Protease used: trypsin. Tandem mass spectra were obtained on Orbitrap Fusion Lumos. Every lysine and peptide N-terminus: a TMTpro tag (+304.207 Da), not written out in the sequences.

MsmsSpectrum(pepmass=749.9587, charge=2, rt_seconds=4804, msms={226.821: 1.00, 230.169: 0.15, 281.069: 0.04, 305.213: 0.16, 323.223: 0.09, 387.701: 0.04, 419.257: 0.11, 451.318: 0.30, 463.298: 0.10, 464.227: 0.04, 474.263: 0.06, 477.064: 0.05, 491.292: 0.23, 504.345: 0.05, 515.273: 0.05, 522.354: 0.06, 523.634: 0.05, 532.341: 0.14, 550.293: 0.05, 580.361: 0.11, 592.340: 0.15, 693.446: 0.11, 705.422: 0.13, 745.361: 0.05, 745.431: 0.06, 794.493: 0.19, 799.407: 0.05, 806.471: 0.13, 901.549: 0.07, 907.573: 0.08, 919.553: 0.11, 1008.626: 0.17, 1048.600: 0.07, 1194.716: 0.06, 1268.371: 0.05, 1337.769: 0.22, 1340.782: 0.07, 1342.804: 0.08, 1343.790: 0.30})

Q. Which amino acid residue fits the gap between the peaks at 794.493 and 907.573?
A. A difference of 113.080 is observed; it matches leucine or isoleucine (L/I), residue mass 113.084.

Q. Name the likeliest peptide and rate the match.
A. WTLTLEK (99%)

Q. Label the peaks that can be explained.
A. 451.318 -> y1; 580.361 -> y2; 693.446 -> y3; 794.493 -> y4; 907.573 -> y5; 1008.626 -> y6; 491.292 -> b1; 592.340 -> b2; 705.422 -> b3; 806.471 -> b4; 919.553 -> b5; 1048.600 -> b6; 901.549 -> b5-H2O; 463.298 -> a1; 305.213 -> intact tag